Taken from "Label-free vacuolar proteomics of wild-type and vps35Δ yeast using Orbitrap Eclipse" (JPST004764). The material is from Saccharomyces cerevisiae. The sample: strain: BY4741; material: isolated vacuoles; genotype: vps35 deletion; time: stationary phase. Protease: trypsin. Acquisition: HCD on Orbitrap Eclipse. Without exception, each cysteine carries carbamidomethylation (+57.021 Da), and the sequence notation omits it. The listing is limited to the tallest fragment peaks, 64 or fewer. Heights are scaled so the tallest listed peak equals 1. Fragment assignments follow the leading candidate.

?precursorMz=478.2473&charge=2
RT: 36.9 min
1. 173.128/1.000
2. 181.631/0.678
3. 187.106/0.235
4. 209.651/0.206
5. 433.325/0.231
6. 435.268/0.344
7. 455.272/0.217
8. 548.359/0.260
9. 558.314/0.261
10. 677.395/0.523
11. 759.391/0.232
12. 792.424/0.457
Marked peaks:
ion	m/z
y3 +IFR	435.268
y4 +I	548.359
y5 +E	677.395
y6 +D	792.424
Sequences that fit:
#1 YDEIIFR, probability 99%
Chemical formula: C45H66N10O13
Monoisotopic mass: 954.4811 Da
Explained intensity: 34%
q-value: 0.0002
Source protein: Origin recognition complex subunit 6 (ORC6, P38826)
Protein's organism: Saccharomyces cerevisiae
Residues the ladder does not order: I5-R7